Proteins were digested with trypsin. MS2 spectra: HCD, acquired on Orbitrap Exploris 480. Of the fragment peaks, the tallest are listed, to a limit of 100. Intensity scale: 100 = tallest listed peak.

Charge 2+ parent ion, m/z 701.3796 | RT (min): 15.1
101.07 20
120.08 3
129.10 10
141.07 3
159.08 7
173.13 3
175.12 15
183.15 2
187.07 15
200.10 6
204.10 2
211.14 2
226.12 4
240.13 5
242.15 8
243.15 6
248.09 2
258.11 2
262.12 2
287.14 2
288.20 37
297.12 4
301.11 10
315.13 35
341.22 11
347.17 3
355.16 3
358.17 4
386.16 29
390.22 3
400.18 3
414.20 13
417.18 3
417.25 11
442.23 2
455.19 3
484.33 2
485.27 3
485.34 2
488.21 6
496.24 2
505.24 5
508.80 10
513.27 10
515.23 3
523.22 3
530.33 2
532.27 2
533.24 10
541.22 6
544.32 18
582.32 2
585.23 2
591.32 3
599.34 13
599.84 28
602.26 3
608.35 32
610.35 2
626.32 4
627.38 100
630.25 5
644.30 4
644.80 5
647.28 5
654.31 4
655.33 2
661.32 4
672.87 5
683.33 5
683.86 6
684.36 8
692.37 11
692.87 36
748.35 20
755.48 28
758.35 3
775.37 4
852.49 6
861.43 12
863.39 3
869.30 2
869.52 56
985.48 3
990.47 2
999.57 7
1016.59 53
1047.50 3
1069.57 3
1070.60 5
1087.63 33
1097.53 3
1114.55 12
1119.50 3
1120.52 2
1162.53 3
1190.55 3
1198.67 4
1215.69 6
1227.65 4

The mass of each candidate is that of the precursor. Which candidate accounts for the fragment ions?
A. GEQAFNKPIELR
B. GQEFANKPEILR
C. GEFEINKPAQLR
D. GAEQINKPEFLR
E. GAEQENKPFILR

A (GEQAFNKPIELR). b and y ion matches: 22 for A, 15 for B, 8 for C, 9 for D and 9 for E.

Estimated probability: 99%
Peak annotations:
- 627.38: y5+
- 869.52: y7+
- 1016.59: y8+
- 288.20: y2+
- 692.87: prec-NH3++
- 315.13: b3+
- 1087.63: y9+
- 608.35: y10++
- 386.16: b4+
- 755.48: y6+
- 599.84: y10-NH3++
- 101.07: imm Q
- 544.32: y9++
- 187.07: b2+
- 175.12: y1+
- 599.34: y10-H2O++
- 1114.55: b10+
- 417.25: y3+
- 533.24: b5+
- 508.80: y8++
- 159.08: a2+
- 999.57: y8-NH3+
- 852.49: y7-NH3+
- 243.15: int(NK)
- 1215.69: y10+
- 200.10: int(QA)
- 630.25: b6-NH3+
- 672.87: y11++
- 505.24: a5+
- 1070.60: y9-NH3+
- 647.28: b6+
- 358.17: a4+
- 297.12: b3-H2O+
- 1198.67: y10-NH3+
- 1227.65: b11+
- 775.37: b7+
- 120.08: imm F
- 1097.53: b10-NH3+
- 390.22: int(FNK)
- 347.17: int(QAF)
- 758.35: b7-NH3+
- 515.23: b5-H2O+
- 183.15: int(PI-CO)
- 258.11: int(EQ)
- 610.35: y5-NH3+
- 530.33: y4+
- 287.14: a3+
- 211.14: int(PI)
- 262.12: int(FN)